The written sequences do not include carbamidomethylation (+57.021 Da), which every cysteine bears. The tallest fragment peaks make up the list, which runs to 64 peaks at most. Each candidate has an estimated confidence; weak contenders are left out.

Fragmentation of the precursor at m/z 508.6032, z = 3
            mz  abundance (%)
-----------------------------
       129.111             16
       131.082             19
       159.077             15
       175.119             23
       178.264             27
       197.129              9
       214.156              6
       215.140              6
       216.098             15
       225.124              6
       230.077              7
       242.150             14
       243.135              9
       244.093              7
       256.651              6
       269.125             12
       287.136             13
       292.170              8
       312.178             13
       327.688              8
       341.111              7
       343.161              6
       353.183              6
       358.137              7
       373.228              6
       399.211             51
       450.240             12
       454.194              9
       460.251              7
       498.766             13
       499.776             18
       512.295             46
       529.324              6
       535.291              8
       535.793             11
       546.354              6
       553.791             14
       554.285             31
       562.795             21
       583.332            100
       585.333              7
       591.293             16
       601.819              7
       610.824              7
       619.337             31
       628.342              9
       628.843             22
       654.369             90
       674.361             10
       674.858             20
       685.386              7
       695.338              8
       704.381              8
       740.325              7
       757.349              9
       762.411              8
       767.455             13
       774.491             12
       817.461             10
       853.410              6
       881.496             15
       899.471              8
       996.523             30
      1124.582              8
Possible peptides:
- ASQLQDNLAALSHR - almost certain, 99%
Chemical formula: C63H106N22O22 | Calculated monoisotopic mass: 1522.7852 Da | Matched intensity: 71% | Bonds covered: 12 of 13 | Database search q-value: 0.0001 | From protein: Probable voltage-gated potassium channel beta subunit protein (RHE_CH01950, Q2K8V0) | Protein positions: 291-304 | Neutral mass: 1522.788 Da | Order not shown by the fragments: A1-S2
What each peak is:
583.332  y5
654.369  y6
399.211  y3
512.295  y4
619.337  y11++
554.285  y10-NH3++
996.523  y9
175.119  y1
562.795  y10++
674.858  y12-NH3++
131.082  a2
159.077  b2
881.496  y8
216.098  SQ internal
553.791  y10-H2O++
242.150  QL internal
498.766  y9++
287.136  b3
767.455  y7
312.178  y2
269.125  b3-H2O
674.361  y12-H2O++
757.349  b7
1124.582  y10
327.688  y6++
292.170  y5++
230.077  DN internal
610.824  y11-NH3++
358.137  QDN internal
740.325  b7-NH3
244.093  QD internal
256.651  y4++
214.156  QL-CO internal
343.161  DNL internal
853.410  b8-NH3

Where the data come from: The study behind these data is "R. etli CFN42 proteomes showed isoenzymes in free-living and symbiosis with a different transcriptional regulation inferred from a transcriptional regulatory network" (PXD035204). The biological source of the sample is Rhizobium etli CFN 42. Cells lysed in urea/CHAPS, reduced, alkylated with IAA, ethanol-precipitated, lysines chemically acetylated, trypsin-digested, SDC removed; nano-LC-MS/MS on Orbitrap, MaxQuant label-free identification. Sample conditions: strain: CFN42; material: free-living cells; setting: free-living culture; time: 6 h growth; medium: minimal medium with ammonium chloride and succinate. Protease: trypsin. The instrument was LTQ, and the fragmentation method was HCD.